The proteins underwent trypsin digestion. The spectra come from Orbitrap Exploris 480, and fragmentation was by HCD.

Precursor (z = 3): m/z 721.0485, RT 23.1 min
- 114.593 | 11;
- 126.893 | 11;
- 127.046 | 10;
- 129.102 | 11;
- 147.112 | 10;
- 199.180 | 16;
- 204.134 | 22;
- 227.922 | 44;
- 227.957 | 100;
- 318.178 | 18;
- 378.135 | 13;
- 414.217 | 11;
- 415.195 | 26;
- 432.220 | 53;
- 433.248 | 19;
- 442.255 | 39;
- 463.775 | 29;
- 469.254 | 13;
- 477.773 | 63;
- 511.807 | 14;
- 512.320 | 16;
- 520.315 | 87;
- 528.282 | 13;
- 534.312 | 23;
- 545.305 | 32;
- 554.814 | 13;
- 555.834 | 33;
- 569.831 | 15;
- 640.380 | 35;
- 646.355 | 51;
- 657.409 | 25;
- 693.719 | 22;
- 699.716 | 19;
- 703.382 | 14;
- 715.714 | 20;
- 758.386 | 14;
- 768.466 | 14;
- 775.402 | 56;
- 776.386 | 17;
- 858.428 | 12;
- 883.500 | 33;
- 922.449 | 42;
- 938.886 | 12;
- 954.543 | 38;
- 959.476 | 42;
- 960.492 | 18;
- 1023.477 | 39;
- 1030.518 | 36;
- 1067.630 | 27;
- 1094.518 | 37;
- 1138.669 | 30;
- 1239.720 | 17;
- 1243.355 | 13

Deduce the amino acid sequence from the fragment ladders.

Precursor m/z = 721.0485, charge = 3+, neutral mass = 2160.124 Da.

y ladder from the C-terminus, baseline water + proton = 19.018:
y1 147.112: +128.094 = K
y2 204.134: +57.022 = G
y3 318.178: +114.044 = N
y4 432.220: +114.042 = N
y5 545.305: +113.085 = L/I
y6 646.355: +101.050 = T
y7 775.402: +129.047 = E
y9 1023.477: +248.075 = a gap that could be M(+15.99) + T
y10 1094.518: +71.041 = A
Step from the final y ion to the whole peptide (MH+): 1066.61 = an open gap

b series read N-terminus first; origin at a proton (1.007):
b 512.320: +511.313 = an open gap
b 640.380: +128.060 = Q
b 768.466: +128.086 = K
b 883.500: +115.034 = D
b 954.543: +71.043 = A
b 1067.630: +113.087 = L/I
b 1138.669: +71.039 = A
b 1239.720: +101.051 = T

Given the precursor mass, the b ion at 1239.720 and the y ion at 775.402 break bonds that are 147.02 apart: M(+15.99)

Combined: [511.313 Da]QKDALATM(ox)ETLNNGK. These steps give only the mass of each gap. I and L are not distinguished.

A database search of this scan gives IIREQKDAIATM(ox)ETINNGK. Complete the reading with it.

IIRE weighs 511.312, for the gap of 511.313.
Whole peptide: calculated 2160.121 Da, measured 2160.124.

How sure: very high
Matched peaks: 147.112 is y1, 204.134 is y2, 318.178 is y3, 432.220 is y4, 545.305 is y5, 646.355 is y6, 775.402 is y7, 1023.477 is y9, 1094.518 is y10, 512.320 is b4, 640.380 is b5, 768.466 is b6, 883.500 is b7, 442.255 is b7++, 954.543 is b8, 477.773 is b8++, 1067.630 is b9, 534.312 is b9++, 1138.669 is b10, 569.831 is b10++, 1239.720 is b11, 758.386 is b13++, 129.102 is y1-H2O, 415.195 is y4-NH3, 528.282 is y5-NH3, 858.428 is y8-CH4SO, 1030.518 is y10-CH4SO, 959.476 is y17-NH3++, 433.248 is b7-H2O++, 469.254 is b8-NH3++, 199.180 is a2, 699.716 is prec-CH4SO+++, 378.135 is int(TM(ox)E)